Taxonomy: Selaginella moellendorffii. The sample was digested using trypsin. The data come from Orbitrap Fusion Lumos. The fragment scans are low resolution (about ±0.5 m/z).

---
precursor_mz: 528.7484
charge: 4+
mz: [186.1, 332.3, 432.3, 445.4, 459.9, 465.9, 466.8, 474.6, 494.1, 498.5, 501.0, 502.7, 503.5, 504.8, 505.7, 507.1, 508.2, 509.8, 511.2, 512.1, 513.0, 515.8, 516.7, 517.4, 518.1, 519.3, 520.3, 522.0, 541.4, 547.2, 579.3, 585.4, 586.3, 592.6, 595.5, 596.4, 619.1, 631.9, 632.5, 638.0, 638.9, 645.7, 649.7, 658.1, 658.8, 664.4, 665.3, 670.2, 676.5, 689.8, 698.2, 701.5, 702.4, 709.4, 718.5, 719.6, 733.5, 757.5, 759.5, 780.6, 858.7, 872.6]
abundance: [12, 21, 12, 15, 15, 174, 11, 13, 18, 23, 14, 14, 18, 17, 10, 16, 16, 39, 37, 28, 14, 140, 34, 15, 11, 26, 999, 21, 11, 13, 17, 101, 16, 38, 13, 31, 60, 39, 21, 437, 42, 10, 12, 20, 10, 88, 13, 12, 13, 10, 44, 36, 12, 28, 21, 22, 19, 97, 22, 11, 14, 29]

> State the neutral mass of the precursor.
The neutral mass is 2110.964 Da, from (m/z − 1.00728) × 4.

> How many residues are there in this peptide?
The peptide has 19 residues.

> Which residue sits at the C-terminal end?
K, that is, lysine.

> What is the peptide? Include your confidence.
SNGTDKDPNEDKTDYTIAK
Certainty: 95%

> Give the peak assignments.
* 585.4 = b6-H2O or y15 3+
* 592.6 = y10 2+
* 638.0 = y17 3+
* 698.2 = y12 2+
* 759.5 = b14 2+

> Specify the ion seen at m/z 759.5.
The signal at m/z 759.5 corresponds to b14 2+, namely the first 14 residues (SNGTDKDPNEDKTD), charge 2+.